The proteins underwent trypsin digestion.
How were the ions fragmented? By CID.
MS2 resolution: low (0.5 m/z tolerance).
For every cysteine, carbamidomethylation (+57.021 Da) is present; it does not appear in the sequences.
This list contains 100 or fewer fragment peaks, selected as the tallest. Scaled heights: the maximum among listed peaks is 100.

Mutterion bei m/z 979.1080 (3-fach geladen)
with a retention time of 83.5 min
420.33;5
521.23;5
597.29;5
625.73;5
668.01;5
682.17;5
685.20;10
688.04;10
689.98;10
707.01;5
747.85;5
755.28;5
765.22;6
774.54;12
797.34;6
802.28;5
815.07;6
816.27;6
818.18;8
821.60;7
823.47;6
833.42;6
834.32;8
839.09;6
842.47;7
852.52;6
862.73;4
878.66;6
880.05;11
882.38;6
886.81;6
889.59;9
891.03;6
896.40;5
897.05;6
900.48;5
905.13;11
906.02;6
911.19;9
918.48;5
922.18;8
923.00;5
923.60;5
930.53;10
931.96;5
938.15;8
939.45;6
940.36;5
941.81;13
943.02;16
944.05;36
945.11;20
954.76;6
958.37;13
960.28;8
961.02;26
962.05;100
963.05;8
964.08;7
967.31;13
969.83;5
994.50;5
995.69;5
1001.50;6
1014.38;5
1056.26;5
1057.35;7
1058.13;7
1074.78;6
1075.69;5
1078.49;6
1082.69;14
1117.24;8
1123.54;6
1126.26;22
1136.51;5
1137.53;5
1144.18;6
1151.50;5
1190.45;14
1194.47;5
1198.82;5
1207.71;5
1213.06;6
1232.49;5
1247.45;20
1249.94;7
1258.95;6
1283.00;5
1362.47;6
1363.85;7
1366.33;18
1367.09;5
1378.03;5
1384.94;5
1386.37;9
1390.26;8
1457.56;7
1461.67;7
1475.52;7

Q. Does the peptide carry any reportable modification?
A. Yes, record cyclisation to pyroglutamate on the N-terminus.

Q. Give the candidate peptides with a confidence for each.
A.
* [Gln->pyro-Glu]-QMEANQSGETSLESPLLEQDMLTDASK (confident, 99%)

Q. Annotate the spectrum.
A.
521.23,y5
685.20,b6
774.54,y14++
834.32,b16-H2O++
958.37,b9
1082.69,y20++
1126.26,y21++
1190.45,y22++
1232.49,y11-H2O
1247.45,y23++
1475.52,b14

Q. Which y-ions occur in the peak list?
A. y5, y14, y20, y21, y22 and y23.